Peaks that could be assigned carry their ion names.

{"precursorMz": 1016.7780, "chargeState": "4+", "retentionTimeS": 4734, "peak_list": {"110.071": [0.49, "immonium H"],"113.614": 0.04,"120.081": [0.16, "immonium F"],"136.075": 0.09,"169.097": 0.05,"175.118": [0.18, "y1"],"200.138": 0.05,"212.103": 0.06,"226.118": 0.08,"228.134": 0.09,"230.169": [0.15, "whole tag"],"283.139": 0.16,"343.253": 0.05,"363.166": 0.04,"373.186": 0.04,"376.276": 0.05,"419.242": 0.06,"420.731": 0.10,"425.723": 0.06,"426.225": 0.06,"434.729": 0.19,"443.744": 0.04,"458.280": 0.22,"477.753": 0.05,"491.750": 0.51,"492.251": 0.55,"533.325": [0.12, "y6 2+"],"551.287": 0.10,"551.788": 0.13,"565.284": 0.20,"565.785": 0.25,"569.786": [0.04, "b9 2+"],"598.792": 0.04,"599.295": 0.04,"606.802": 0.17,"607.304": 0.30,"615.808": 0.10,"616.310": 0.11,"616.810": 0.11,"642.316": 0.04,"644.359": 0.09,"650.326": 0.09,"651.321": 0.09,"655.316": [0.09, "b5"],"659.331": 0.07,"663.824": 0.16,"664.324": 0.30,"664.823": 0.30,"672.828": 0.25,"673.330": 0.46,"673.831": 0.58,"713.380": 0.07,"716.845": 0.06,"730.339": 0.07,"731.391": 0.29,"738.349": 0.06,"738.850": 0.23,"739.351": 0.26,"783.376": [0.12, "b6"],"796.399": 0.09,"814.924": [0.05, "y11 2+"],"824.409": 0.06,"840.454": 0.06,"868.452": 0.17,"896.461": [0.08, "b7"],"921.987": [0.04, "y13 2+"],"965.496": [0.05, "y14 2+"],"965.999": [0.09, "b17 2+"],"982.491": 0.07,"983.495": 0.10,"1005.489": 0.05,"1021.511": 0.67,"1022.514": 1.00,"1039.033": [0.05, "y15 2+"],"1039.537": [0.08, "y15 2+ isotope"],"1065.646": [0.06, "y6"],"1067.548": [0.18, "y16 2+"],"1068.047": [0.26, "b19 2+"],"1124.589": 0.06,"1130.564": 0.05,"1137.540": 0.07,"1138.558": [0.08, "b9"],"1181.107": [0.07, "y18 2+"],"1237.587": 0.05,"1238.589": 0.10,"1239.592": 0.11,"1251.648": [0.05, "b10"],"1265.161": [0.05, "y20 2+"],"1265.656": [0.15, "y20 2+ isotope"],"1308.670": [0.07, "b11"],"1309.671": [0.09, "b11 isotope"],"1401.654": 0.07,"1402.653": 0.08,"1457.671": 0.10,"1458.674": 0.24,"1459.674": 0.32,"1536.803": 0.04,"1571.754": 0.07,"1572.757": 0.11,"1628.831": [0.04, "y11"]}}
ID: FQEHLQLQNLGINPANIGFSTLTMESDK[TMT6plex]FIC[Carbamidomethyl]IR
Posterior probability: 0.90
Mods: a TMT 6/10/11-plex tag on K28 and carbamidomethylation on C31; Precursor error: -0.8 ppm; Backbone bonds with an ion: 15 of 32; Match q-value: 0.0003; Neutral mass: 4063.083 Da; Order taken from the database: F1-L5, Q8-N9, I12-N13, P14-A15, N16-I17, T21-L22, T23-D27, K28-I32

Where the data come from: Taxonomy: Mus musculus. Recorded for this sample: strain: C57BL/6N; sex: male and female mixed in TMT set. Digested with trypsin. The mass spectrometer used was Orbitrap Exploris 240, with HCD as the fragmentation method.